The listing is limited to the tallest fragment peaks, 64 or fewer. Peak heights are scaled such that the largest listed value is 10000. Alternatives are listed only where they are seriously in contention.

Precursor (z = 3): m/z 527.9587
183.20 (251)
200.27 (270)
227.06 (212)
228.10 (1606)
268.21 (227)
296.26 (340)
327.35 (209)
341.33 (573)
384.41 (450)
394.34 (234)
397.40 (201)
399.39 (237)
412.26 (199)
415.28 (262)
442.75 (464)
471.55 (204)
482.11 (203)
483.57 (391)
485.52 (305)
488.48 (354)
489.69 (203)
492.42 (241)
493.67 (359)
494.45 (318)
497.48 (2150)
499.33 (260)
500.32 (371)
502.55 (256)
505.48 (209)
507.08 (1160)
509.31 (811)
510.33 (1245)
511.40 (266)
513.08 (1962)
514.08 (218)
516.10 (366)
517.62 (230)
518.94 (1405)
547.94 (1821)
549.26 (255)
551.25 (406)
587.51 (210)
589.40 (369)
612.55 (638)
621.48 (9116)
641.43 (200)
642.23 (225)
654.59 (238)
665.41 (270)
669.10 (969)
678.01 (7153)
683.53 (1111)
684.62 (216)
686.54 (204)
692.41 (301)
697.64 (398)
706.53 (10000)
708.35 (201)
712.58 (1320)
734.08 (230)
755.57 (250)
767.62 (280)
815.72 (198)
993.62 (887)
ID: (cam)-LGIFTPELEQLHK - fairly high
Bond coverage: 8 of 12 | Order not shown by the fragments: L8-Q10, L11-K13
Interpreted peaks:
200.27 a2
228.10 b2
341.33 b3
384.41 y6²⁺
397.40 y3
497.48 y8²⁺
547.94 y9²⁺
589.40 b5
621.48 y10²⁺
669.10 y11-H2O²⁺
678.01 y11²⁺
686.54 b6
706.53 y12²⁺
767.62 y6
815.72 b7
993.62 y8

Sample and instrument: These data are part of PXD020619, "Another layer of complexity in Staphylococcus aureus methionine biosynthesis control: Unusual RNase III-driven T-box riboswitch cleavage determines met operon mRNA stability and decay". Sample origin: Staphylococcus aureus subsp. aureus str. Newman. Sample details: strain: Newman; material: cells; medium: chemically defined medium without methionine; treatment: methionine addition after methionine deprivation; dose: 10 mM methionine; time: 240 min after methionine addition; method: Orbitrap Elite, label-free. Protein cleavage by trypsin. Fragmentation by CID. Fragments were measured at unit resolution, so match them within 0.5 m/z.